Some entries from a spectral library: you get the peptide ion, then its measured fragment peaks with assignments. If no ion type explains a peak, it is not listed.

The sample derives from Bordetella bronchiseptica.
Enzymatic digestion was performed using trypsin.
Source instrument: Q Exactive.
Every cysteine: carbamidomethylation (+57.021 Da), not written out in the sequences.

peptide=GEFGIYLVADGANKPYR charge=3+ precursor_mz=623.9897
102.056 | 8 "E immonium"
120.081 | 100 "F immonium"
136.076 | 40 "Y immonium"
143.118 | 8 "GI-CO internal"
159.077 | 20 "a2"
171.113 | 6 "GI internal"
175.120 | 8 "y1"
177.103 | 3 "FG-CO internal"
185.165 | 6 "LV-CO internal"
187.072 | 18 "b2"
205.098 | 6 "FG internal"
213.160 | 3 "LV internal"
244.092 | 2 "ADG internal"
249.160 | 23 "IY-CO internal"
277.155 | 20 "IY internal"
286.139 | 3 "VAD internal"
316.130 | 2 "b3-H2O"
318.181 | 5 "FGI internal"
334.139 | 2 "b3"
334.176 | 9 "GIY internal"
376.223 | 3 "YLV internal"
390.239 | 2 "IYL internal"
391.160 | 6 "b4"
403.216 | 2 "y7^2+"
435.236 | 10 "y3"
447.260 | 4 "GIYL internal"
496.253 | 5 "y9^2+"
545.786 | 3 "y10^2+"
563.326 | 2 "y4"
602.328 | 3 "y11^2+"
683.863 | 2 "y12^2+"
684.362 | 3 "y12^2+ 13C"
748.409 | 2 "y6"
805.431 | 17 "y7"
903.431 | 2 "y8-NH3"
920.459 | 13 "y8"
991.497 | 24 "y9"
1090.566 | 15 "y10"
1203.657 | 4 "y11"
Probability correct: 0.99

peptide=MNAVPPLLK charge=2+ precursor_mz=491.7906
104.053 | 80 "M immonium"
129.102 | 18 "y1-H2O"
130.086 | 10 "y1-NH3"
147.113 | 13 "y1"
158.092 | 13 "NA-CO internal"
183.150 | 5 "PL-CO internal"
186.086 | 6 "NA internal"
211.143 | 12 "PL internal"
218.097 | 5 "a2"
229.064 | 10 "b2-NH3"
246.090 | 53 "b2"
260.197 | 15 "y2"
308.196 | 16 "PPL internal"
317.126 | 32 "b3"
421.279 | 16 "PPLL internal"
470.333 | 17 "y4"
567.385 | 100 "y5"
666.449 | 7 "y6"
Probability correct: 0.99

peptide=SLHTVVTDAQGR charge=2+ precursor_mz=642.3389
101.072 | 10 "Q immonium"
110.072 | 100 "H immonium"
112.087 | 7 "R-NH3 immonium"
129.112 | 4 "R immonium"
157.109 | 2 "y1-H2O"
158.092 | 7 "y1-NH3"
173.129 | 29 "a2"
175.119 | 19 "y1"
183.113 | 4 "b2-H2O"
200.104 | 5 "AQ internal"
201.123 | 8 "b2"
221.103 | 5 "HT-H2O internal"
239.115 | 15 "HT internal"
251.150 | 3 "LH internal"
320.171 | 20 "b3-H2O"
338.182 | 27 "b3"
421.220 | 10 "b4-H2O"
431.236 | 23 "y4"
439.229 | 7 "b4"
520.290 | 6 "b5-H2O"
533.274 | 17 "y10-H2O^2+"
542.282 | 6 "y10^2+"
546.259 | 5 "y5"
633.335 | 4 "prec-H2O^2+"
647.310 | 16 "y6"
746.380 | 26 "y7"
845.448 | 23 "y8"
946.495 | 39 "y9"
Probability correct: 0.99

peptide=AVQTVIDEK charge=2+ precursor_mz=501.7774
101.072 | 48 "Q immonium"
102.055 | 3 "E immonium"
129.103 | 18 "y1-H2O"
130.087 | 10 "y1-NH3"
143.118 | 100 "a2"
147.113 | 15 "y1"
171.113 | 25 "b2"
258.145 | 31 "y2-H2O"
276.156 | 37 "y2"
299.171 | 5 "b3"
311.171 | 9 "VQT-H2O internal"
314.207 | 3 "TVI internal"
328.187 | 2 "VID internal"
329.182 | 4 "VQT internal"
373.172 | 4 "y3-H2O"
374.156 | 4 "y3-NH3"
382.210 | 3 "b4-H2O"
391.183 | 31 "y3"
400.219 | 2 "b4"
429.238 | 5 "TVID internal"
486.260 | 2 "y4-H2O"
504.267 | 25 "y4"
603.332 | 11 "y5"
704.385 | 16 "y6"
814.436 | 5 "y7-H2O"
815.416 | 14 "y7-NH3"
832.443 | 8 "y7"
Probability correct: 0.99